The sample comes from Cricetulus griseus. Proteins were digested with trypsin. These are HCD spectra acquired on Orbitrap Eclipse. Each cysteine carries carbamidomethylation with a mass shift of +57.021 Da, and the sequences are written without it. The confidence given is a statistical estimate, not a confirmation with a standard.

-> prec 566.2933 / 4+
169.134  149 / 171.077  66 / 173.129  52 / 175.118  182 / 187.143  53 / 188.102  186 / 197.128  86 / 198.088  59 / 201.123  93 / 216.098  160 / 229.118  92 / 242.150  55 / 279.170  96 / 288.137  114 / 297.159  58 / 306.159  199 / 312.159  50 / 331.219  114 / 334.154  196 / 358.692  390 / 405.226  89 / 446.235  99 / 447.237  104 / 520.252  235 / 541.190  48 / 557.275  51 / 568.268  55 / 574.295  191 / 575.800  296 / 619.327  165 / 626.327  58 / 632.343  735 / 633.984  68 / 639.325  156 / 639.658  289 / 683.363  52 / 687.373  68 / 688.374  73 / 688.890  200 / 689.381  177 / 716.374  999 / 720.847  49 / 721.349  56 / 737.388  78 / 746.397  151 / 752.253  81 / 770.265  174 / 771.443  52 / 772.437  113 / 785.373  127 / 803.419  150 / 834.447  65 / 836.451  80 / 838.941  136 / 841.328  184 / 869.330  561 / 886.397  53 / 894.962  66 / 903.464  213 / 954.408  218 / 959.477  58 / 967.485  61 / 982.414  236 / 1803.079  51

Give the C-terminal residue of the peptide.
Residue: arginine (R).

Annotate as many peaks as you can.
y1 at 175.118 | a2 at 188.102 | b2-H2O at 198.088 | b2 at 216.098 | y4++ at 297.159 | b3-NH3 at 312.159 | y2 at 331.219 | b5-H2O at 568.268 | y9++ at 575.800 | y10++ at 632.343 | y11++ at 688.890 | y12-H2O++ at 737.388 | y12++ at 746.397 | y13++ at 803.419 | y14++ at 838.941 | b8 at 886.397 | y15++ at 903.464 | y16++ at 967.485

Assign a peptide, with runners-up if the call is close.
NTLQEANDILSNLKDFDRR
Estimated probability: 99%
Likely interfering peptide: QM(+15.99)EQISQFLQAAER, charge 3, m/z 565.61; its peaks: y4 at 446.235 | y5 at 574.295 | y6 at 687.373 | y7 at 834.447